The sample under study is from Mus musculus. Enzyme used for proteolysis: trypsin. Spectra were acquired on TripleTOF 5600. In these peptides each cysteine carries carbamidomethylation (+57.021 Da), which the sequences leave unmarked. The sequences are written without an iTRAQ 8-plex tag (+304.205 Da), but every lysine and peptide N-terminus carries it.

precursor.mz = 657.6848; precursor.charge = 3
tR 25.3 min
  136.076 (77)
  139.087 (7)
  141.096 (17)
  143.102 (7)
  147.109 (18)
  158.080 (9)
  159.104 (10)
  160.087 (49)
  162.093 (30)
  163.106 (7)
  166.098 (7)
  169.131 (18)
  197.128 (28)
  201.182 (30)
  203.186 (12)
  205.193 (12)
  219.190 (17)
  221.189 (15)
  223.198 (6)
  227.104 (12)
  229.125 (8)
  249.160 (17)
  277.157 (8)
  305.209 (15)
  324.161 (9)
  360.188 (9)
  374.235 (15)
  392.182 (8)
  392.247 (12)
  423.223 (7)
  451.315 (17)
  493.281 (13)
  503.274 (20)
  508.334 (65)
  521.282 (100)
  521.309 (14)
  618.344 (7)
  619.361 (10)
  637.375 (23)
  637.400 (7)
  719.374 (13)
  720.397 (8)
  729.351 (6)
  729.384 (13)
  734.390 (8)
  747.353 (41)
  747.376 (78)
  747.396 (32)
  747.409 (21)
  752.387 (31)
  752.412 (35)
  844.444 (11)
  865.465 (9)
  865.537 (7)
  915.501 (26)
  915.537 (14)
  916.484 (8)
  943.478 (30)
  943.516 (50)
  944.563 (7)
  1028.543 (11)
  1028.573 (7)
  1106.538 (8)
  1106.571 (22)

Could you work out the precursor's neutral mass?
Using (m/z − 1.00728) × 3, the mass is 1970.033 Da.

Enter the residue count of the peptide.
Number of residues: 12.

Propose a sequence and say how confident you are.
SEPEPVYIDEGK [0.99]

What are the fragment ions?
136.076 = immonium Y; 197.128 = internal-PV; 227.104 = internal-EP; 305.209 = intact tag; 360.188 = internal-PVY; 392.182 = internal-YID; 392.247 = b1; 423.223 = internal-PEPV; 451.315 = y1; 503.274 = b2-18; 508.334 = y2; 521.282 = b2; 618.344 = b3; 619.361 = y3-18; 637.375 = y3; 729.384 = b4-18; 734.390 = y4-18; 747.376 = b4; 752.412 = y4; 844.444 = b5; 915.501 = a6; 943.516 = b6; 1028.543 = y6; 1106.571 = b7

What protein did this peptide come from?
Signal transducing adapter molecule 2 (Stam2, O88811), residues 285 to 296.

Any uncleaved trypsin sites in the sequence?
Zero.

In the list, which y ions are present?
y1, y2, y3, y4 and y6.

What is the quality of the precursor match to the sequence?
The calculated m/z equals 657.6892; accordingly, the error equals -6.7 ppm.